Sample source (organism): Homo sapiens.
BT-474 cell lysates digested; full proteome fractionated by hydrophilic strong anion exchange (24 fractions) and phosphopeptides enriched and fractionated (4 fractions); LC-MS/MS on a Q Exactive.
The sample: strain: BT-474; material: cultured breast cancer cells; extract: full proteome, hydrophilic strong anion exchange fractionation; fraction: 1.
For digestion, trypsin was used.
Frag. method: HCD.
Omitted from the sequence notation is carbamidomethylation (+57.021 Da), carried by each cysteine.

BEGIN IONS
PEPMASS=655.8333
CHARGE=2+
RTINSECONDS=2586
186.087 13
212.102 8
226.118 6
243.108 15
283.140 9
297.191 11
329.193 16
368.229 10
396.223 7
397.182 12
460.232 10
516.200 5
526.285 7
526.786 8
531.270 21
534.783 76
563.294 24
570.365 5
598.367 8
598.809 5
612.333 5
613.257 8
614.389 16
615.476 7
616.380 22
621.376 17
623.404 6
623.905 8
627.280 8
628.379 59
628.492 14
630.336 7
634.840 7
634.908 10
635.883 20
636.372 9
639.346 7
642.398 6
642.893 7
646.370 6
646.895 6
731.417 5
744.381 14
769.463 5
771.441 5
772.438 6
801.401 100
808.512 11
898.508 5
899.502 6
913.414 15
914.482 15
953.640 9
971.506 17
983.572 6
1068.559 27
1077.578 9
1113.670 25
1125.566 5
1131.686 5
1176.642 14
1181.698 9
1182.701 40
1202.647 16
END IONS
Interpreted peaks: y(3) +GPR at 329.193, y(4) +M at 460.232, y(5) +A at 531.270, y(6) +V at 630.336, y(7) +N at 744.381, y(8) +G at 801.401, y(9) +L at 914.482, y(10) +G at 971.506, y(11) +P at 1068.559, y(11)^2 at 534.783, y(12)^2 +G at 563.294, y(13)^2 +A at 598.809, b(2) +[Carbamyl]-AA at 186.087, b(3) +G at 243.108, b(5) +PG at 397.182, int GPG at 212.102, int AGP at 226.118, int AGPG at 283.140
First choice: [Carbamyl]-AAGPGLGNVAMGPR
ID confidence: 99%
Next best: -
Molecular formula: C54H91N19O17S
Precursor error: -3.1 ppm
Cleavages seen: 11 of 13
Protein match: AT-rich interactive domain-containing protein 1A (ARID1A, O14497)
Residues: 1263-1276
Measured neutral mass: 1309.652 Da